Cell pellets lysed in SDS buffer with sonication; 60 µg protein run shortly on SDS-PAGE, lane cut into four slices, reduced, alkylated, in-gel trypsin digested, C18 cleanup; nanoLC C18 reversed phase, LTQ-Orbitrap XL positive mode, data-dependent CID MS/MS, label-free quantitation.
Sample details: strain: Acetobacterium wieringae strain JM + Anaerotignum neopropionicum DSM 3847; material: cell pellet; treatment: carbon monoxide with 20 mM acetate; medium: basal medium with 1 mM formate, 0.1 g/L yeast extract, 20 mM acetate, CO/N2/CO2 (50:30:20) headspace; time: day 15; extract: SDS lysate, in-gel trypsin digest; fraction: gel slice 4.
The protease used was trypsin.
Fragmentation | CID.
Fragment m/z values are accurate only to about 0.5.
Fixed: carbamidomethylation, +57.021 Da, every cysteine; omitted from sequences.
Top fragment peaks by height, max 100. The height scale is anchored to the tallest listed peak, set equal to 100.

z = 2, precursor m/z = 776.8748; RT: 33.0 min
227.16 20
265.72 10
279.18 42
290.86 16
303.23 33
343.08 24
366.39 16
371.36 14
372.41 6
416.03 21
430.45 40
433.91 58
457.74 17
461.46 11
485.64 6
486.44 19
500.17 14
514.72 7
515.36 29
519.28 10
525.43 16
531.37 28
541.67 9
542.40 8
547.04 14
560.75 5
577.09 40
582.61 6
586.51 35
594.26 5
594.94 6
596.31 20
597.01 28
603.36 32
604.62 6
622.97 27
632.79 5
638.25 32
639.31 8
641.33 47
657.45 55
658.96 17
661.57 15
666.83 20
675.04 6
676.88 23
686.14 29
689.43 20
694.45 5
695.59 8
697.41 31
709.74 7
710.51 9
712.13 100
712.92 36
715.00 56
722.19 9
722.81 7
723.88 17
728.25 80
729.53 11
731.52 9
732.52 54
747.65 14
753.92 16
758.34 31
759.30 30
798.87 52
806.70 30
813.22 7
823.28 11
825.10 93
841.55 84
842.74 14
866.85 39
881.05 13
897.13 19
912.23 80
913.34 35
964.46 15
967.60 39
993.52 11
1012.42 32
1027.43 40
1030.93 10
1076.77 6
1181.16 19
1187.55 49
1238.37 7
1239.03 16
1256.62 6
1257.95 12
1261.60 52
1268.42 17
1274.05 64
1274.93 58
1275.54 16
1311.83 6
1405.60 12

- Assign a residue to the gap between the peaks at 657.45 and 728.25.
  The interval measures 70.80 and matches alanine (A), residue mass 71.04.

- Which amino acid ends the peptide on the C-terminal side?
  Tyrosine, Y.

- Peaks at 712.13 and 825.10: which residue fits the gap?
  Delta = 112.97; match: leucine or isoleucine (L/I) (residue mass 113.08).

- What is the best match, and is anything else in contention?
  NKETLAALADCSPY (99%)

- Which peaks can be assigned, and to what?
  712.13	y6
825.10	y7
841.55	b8
728.25	b7
657.45	b6
1187.55	b11
641.33	y5
279.18	y2
1027.43	b10
967.60	y9
586.51	b5
366.39	y3
842.74	b8 13C
710.51	b7-18
1256.62	b12-18
694.45	y6-18

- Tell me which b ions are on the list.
  b5, b6, b7, b8, b10 and b11.

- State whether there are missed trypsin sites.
  1 found, after K2.